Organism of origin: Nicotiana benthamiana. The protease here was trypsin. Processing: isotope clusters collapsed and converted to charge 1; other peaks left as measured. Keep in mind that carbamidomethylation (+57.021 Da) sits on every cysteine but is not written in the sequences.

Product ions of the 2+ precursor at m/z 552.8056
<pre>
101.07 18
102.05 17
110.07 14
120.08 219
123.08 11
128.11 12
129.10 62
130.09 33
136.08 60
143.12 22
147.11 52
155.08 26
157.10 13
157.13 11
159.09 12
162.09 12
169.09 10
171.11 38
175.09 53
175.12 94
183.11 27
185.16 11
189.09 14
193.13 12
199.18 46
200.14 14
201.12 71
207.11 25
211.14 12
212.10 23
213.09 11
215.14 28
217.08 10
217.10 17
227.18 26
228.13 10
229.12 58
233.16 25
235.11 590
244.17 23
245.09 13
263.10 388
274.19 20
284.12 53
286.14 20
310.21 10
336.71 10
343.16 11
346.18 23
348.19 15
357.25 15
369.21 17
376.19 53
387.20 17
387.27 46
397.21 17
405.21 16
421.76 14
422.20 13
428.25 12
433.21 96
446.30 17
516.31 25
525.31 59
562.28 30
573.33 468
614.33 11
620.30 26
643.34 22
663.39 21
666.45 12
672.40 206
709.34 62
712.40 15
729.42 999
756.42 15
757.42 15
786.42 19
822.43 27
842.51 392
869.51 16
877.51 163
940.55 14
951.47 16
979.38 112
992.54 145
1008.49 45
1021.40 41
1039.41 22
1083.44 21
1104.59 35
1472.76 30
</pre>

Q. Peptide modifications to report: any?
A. No, none to report.

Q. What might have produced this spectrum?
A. DFLGVGEIVR
Reliability: 0.99
Other contenders: none found

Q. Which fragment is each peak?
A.
ion	m/z
y1+	175.12
y2+	274.19
y3+	387.27
y4+	516.31
y5+	573.33
y6+	672.40
y6++	336.71
y7+	729.42
y8+	842.51
y8++	421.76
b2+	263.10
b3+	376.19
b4+	433.21
y7-NH3+	712.40
b2-H2O+	245.09
a2+	235.11
a3+	348.19
a4+	405.21
internal GV-CO	129.10
internal LG-CO	143.12
internal GV	157.10
internal LG	171.11
internal VGE	286.14
internal GVGE	343.16
Imm-E	102.05
Imm-F	120.08